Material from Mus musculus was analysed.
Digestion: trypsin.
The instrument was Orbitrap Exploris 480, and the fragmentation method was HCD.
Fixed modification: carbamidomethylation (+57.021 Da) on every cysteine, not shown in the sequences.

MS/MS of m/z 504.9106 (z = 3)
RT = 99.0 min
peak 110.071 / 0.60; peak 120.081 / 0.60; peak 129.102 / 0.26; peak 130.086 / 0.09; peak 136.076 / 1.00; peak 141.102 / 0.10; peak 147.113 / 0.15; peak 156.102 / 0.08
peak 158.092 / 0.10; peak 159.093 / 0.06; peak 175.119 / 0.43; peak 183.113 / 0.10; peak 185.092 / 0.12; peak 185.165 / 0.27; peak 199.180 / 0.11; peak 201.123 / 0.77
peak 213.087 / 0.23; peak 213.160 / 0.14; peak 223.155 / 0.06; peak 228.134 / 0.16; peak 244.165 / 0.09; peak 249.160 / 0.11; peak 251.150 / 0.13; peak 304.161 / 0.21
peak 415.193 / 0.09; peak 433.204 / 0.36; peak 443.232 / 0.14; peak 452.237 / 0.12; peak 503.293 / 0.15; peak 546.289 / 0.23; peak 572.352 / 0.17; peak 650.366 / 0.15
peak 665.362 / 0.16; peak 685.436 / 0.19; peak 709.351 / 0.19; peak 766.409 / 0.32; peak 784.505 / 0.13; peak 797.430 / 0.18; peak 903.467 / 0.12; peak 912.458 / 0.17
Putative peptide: DIYSMHTFLTER 90%
PTMs: none
Monoisotopic mass: 1511.7079 Da
Precursor mass error: +1.4 ppm
Share of listed intensity explained: 51%
Cleavages seen: 5 of 11
Organism: Mus musculus
Observed mass: 1511.710 Da
Residues whose order the peaks leave open: D1-M5, F8-T10
Explained peaks: 110.071 imm H, 120.081 imm F, 136.076 imm Y, 158.092 y1-NH3, 175.119 y1, 201.123 a2, 304.161 y2, 443.232 y7-H2O++, 452.237 y7++, 665.362 y5, 766.409 y6, 903.467 y7